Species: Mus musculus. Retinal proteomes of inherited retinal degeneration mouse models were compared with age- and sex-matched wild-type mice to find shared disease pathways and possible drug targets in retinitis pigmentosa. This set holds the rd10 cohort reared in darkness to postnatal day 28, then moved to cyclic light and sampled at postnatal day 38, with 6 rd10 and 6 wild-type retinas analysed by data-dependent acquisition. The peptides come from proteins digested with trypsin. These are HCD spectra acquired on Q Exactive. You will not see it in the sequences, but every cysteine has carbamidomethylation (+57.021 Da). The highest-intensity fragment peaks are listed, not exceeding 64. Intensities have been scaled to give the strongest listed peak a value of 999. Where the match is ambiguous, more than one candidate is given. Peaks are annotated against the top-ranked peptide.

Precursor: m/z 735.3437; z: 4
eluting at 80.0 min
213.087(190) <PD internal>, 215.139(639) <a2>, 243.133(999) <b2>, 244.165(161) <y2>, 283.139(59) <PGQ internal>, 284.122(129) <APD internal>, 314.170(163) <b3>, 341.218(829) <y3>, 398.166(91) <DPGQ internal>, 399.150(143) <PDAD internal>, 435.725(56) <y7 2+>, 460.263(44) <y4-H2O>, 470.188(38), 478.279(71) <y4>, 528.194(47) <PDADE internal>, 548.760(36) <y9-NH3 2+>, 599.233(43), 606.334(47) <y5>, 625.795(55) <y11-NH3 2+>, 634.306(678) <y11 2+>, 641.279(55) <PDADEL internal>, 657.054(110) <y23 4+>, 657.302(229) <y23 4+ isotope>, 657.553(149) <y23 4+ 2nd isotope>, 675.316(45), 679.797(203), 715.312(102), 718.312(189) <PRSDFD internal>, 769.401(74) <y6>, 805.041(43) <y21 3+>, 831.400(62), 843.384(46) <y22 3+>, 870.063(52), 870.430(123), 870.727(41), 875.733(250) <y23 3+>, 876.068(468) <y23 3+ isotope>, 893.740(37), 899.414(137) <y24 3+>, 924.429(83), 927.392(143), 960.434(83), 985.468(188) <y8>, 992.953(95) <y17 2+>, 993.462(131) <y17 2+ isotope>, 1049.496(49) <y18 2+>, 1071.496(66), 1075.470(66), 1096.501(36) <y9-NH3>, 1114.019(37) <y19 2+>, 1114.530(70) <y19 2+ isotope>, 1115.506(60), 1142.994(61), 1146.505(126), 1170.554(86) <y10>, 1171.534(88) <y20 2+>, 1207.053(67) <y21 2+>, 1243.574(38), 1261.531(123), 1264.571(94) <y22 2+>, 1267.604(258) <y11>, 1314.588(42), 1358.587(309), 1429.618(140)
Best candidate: LEAPDADELPRSDFDPGQDTYQHPPK
How sure: almost certain, 99%
Modifications: none | Elemental formula: C128H188N34O46 | Explained intensity: 78% | Bonds covered: 17 of 25 | Species: Mus musculus | Observed mass: 2937.346 Da | Stretches of unproven order: L1-E2, P10-D15, G17-Q18, P25-K26